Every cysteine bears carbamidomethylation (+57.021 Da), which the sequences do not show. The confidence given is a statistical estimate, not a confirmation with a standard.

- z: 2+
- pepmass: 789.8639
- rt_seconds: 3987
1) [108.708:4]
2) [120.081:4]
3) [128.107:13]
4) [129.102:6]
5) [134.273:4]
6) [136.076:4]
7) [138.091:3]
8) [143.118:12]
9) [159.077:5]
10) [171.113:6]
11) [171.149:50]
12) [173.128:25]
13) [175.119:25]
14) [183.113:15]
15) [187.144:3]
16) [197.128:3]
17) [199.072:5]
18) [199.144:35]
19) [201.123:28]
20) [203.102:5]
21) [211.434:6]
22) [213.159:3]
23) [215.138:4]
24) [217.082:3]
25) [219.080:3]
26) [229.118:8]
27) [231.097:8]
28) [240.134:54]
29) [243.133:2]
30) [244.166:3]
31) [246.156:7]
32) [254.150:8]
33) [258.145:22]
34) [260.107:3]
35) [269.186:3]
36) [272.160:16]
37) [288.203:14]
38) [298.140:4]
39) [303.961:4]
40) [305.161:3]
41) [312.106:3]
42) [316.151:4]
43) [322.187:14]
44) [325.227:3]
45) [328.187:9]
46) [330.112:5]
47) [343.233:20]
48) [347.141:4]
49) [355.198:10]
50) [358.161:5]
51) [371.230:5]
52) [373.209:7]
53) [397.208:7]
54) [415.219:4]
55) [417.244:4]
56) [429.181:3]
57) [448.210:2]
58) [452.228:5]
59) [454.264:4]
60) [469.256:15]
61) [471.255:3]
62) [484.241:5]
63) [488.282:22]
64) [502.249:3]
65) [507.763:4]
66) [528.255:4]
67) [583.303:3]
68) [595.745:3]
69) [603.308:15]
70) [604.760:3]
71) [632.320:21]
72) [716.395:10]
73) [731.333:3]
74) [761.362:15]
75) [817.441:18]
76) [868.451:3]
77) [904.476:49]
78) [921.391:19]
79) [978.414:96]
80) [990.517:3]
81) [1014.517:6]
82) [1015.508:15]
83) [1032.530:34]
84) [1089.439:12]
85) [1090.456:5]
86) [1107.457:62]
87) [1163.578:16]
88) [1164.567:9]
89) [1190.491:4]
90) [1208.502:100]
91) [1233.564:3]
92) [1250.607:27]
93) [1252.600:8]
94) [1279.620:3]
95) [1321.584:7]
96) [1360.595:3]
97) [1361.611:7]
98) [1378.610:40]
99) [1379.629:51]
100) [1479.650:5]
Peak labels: y(1) 175.119, y(2) 322.187, y(3) 469.256, y(4) 632.320, y(5) 761.362, y(6) 921.391, y(7) 978.414, y(8) 1107.457, y(9) 1208.502, y(9)++ 604.760, y(10) 1321.584, y(11) 1378.610, y(12) 1479.650, b(2) 201.123, b(3) 258.145, b(4) 371.230, y(2)-NH3 305.161, y(3)-NH3 452.228, y(8)-H2O 1089.439, y(9)-H2O 1190.491, y(9)-H2O++ 595.745, y(11)-H2O 1360.595, y(12)-H2O++ 731.333, b(2)-H2O 183.113, b(3)-H2O 240.134, b(5)-H2O 454.264, b(6)-H2O 583.303, a(2) 173.128, a(4) 343.233, int(GL-CO) 143.118, int(TG) 159.077, int(GL) 171.113, int(LT-CO) 187.144, int(LT-H2O) 197.128, int(TE-CO) 203.102, int(LT) 215.138, int(TE) 231.097, int(TGL-H2O) 254.150, int(TGL) 272.160, int(TGLT) 373.209, Imm-F 120.081, Imm-Y 136.076
What it could be:
* VTGLTEGCEYFFR | 99%
Monoisotopic mass: 1577.7184 Da
Precursor error: -3.3 ppm
Explained intensity: 55%
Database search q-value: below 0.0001
Source protein: Titin (Ttn, A2ASS6)
Residues the ladder does not order: none
Further peaks fit a co-eluting peptide: VVESMQSTLDAEIR, charge 2, m/z 789.39; its peaks: b(2) 199.144, y(2) 288.203, b(3) 328.187, b(4) 415.219, y(3) 417.244, y(4) 488.282, y(5) 603.308, y(6) 716.395, y(7) 817.441, y(8) 904.476, y(9) 1032.530, y(10) 1163.578, y(11) 1250.607

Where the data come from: The sample material stems from Mus musculus. Proteins were digested with trypsin. Mass spectrometer Q Exactive HF, fragmentation HCD.